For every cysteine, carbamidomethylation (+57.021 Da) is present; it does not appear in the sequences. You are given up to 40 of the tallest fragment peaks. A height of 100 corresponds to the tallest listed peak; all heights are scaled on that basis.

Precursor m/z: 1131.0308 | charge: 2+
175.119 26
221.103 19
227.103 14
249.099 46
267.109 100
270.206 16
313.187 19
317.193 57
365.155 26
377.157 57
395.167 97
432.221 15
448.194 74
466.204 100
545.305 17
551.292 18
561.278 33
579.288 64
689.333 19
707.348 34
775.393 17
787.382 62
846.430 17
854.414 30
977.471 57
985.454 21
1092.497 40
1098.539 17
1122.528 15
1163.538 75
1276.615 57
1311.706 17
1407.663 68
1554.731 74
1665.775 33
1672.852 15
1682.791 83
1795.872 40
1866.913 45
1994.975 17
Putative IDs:
1. EHQAIQFMIADMATEIDAAR	0.90
Modifications: none; Formula: C96H153N27O32S2; Theoretical neutral mass: 2260.0616 Da; Share of listed intensity explained: 90%; Bond coverage: 16 of 19; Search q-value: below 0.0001; Organism: Myxococcus xanthus; Order taken from the database: E1-H2, T14-E15
Matched peaks:
175.119 → y1
317.193 → y3
432.221 → y4
545.305 → y5
775.393 → y7
846.430 → y8
977.471 → y9
1092.497 → y10
1163.538 → y11
1276.615 → y12
1407.663 → y13
1554.731 → y14
1682.791 → y15
1795.872 → y16
1866.913 → y17
1994.975 → y18
267.109 → b2
395.167 → b3
466.204 → b4
579.288 → b5
707.348 → b6
854.414 → b7
985.454 → b8
1098.539 → b9
1665.775 → y15-NH3
249.099 → b2-H2O
377.157 → b3-H2O
448.194 → b4-H2O
561.278 → b5-H2O
689.333 → b6-H2O
551.292 → a5
1122.528 → parent-NH3 2+
313.187 → internal-QAI

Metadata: The sample is from Myxococcus xanthus DK 1622. Experimental condition: strain: DK1622 derivative. The peptides result from digestion with trypsin. The mass spectrometer used for acquisition was Q Exactive.